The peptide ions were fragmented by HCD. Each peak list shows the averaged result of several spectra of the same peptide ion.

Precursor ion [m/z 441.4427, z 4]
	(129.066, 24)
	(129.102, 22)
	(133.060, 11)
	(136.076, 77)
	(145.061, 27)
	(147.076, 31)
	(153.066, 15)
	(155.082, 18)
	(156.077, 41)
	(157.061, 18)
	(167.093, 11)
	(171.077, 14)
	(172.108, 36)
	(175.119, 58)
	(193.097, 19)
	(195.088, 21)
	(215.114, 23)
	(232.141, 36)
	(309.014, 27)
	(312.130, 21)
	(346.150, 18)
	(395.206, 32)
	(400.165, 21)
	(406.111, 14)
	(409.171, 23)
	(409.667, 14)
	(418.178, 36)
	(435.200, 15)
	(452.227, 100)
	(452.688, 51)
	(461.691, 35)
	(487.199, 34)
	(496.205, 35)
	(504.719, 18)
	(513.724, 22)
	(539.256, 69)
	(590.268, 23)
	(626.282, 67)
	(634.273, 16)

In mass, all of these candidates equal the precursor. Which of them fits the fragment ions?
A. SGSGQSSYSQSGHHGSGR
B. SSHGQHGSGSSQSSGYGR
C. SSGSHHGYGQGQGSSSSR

B - SSHGQHGSGSSQSSGYGR. The b and y ions that match come to 3 for A, 11 for B and 1 for C.

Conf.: firm, 99%
Peak labels: 452.227 is y4; 136.076 is imm Y; 539.256 is y5; 626.282 is y6; 175.119 is y1; 452.688 is b10-18^2+; 232.141 is y2; 418.178 is b9^2+; 461.691 is b10^2+; 496.205 is b11-18^2+; 395.206 is y3; 147.076 is a2; 145.061 is int. GS; 215.114 is y2-17; 409.171 is b9-18^2+; 195.088 is int. HG; 312.130 is b3; 157.061 is b2-18; 346.150 is b7^2+; 634.273 is b6; 435.200 is y4-17; 409.667 is b9-17^2+; 167.093 is int. HG-28